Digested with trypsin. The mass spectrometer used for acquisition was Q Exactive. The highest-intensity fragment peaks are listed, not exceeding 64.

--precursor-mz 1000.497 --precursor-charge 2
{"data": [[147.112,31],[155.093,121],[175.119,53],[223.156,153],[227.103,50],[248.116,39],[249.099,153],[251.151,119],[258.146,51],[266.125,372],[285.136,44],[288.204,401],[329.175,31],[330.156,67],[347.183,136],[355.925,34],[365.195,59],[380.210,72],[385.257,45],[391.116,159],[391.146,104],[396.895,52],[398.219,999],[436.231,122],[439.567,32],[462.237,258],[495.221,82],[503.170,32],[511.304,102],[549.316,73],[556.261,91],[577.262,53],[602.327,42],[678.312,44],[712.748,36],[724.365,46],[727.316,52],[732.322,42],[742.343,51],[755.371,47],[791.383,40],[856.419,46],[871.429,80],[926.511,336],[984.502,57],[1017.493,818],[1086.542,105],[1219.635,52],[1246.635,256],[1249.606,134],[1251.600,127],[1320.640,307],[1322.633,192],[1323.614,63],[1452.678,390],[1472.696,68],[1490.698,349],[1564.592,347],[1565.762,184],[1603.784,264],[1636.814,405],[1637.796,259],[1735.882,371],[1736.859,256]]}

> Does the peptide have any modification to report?
Yes, this peptide has carbamidomethylation on C9.

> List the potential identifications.
HQVALMAYC(+57.02)PLAQGGDLR, probability 0.99

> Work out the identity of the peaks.
175.12	y1
248.12	b2-H2O
249.10	b2-NH3
266.13	b2
288.20	y2
347.18	b3-H2O
365.20	b3
436.23	b4
549.32	b5
577.26	b10-H2O²⁺
926.51	y9
1086.54	y10
1249.61	y11
1320.64	y12

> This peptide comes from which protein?
Aldo/keto reductase (FUT82_00960, A0A0B7GYV5, Treponema phagedenis), residues 186 to 203.

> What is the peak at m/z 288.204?
m/z 288.204 is labelled y2, which refers to the last 2 residues (LR), charge 1+.

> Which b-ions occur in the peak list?
b2, b3, b4 and b5.